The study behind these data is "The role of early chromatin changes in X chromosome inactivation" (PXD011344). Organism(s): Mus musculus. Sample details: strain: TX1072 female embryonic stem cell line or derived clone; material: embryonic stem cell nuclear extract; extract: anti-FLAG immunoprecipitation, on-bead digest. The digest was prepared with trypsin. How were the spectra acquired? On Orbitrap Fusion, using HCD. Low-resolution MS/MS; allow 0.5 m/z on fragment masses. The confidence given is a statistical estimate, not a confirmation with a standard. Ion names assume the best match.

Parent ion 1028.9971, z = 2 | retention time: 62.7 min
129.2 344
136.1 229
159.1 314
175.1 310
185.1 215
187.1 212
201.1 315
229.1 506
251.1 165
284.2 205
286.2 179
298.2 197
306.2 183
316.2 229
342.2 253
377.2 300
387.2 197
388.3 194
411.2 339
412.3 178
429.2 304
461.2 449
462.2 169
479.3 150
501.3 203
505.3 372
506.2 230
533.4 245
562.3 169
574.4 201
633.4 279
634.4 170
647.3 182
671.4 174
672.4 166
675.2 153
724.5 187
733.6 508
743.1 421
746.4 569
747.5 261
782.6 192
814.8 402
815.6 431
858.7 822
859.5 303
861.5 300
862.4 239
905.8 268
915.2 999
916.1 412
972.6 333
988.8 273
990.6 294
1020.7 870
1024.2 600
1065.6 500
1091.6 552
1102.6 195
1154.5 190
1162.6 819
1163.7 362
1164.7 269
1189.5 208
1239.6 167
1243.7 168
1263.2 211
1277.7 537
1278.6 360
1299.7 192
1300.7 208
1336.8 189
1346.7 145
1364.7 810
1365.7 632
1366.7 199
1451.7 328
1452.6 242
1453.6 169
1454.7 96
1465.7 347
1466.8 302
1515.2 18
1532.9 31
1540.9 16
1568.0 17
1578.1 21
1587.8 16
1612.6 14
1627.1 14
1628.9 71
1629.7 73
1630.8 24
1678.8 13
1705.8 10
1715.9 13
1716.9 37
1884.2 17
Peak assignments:
175.1	y1 +R
306.2	y2 +M
377.2	y3 +A
505.3	y4 +Q
633.4	y5 +K
746.4	y6 +L
861.5	y7 +D
990.6	y8 +E
1091.6	y9 +T
1162.6	y10 +A
1277.7	y11 +D
1364.7	y12 +S
1465.7	y13 +T
733.6	y13++
1628.9	y14 +Y
814.8	y14++
858.7	y15++ +S
915.2	y16++ +L
972.6	y17++ +D
229.1	b2 +ID
342.2	b3 +L
429.2	b4 +S
1346.7	y12-H2O
724.5	y13-H2O++
411.2	b4-H2O
574.4	b5-H2O
201.1	a2
136.1	immonium Y
747.5	y6 13C
1163.7	y10 13C
1278.6	y11 13C
1365.7	y12 13C
1466.8	y13 13C
1629.7	y14 13C
Candidate peptides:
1) IDLSYTSDATEDLKQAMR | 99%
Modifications: none; Matched intensity: 51%; Bonds covered: 17 of 17; Protein match: Centromere-associated protein E (Cenpe, Q6RT24); Protein positions: 611-628; Organism: Mus musculus